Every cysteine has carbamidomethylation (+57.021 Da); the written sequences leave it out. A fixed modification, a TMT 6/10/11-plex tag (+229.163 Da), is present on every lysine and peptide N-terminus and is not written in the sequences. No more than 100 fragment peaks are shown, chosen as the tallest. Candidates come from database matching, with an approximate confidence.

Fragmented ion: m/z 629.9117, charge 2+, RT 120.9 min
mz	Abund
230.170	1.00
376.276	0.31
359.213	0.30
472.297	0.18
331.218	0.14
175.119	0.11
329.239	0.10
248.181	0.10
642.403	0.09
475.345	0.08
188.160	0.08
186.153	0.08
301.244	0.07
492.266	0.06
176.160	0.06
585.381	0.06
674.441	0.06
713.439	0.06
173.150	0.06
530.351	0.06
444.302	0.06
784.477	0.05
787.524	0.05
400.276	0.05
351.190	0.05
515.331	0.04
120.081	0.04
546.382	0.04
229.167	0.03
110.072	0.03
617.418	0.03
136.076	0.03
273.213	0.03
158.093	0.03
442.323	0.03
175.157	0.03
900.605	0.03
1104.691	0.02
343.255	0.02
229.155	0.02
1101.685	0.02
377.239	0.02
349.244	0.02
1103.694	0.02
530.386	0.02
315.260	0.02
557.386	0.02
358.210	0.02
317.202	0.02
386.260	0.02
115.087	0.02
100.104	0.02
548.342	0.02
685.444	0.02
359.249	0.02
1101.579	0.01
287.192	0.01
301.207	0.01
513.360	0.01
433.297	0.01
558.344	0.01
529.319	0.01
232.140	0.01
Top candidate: ELLGAAVK
Conf.: near certain, 99%
Modifications: only the fixed ones
Elemental formula: C52[13C]8H105N11[15N]2O15
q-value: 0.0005
Residues whose order the peaks leave open: none
Peaks accounted for:
- cleaved tag, 230.170
- y1, 376.276
- b1, 359.213
- b2, 472.297
- a1, 331.218
- b4, 642.403
- y2, 475.345
- b3, 585.381
- y5, 674.441
- b5, 713.439
- a2, 444.302
- b6, 784.477
- y6, 787.524
- y3, 546.382
- y4, 617.418
- y7, 900.605
- a3, 557.386
- a5, 685.444
- y1-NH3, 359.249

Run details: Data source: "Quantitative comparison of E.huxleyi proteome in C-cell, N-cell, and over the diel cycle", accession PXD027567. The sample analysed here came from Emiliania huxleyi. The protease used was trypsin. Recorded with HCD fragmentation (instrument: Q Exactive HF).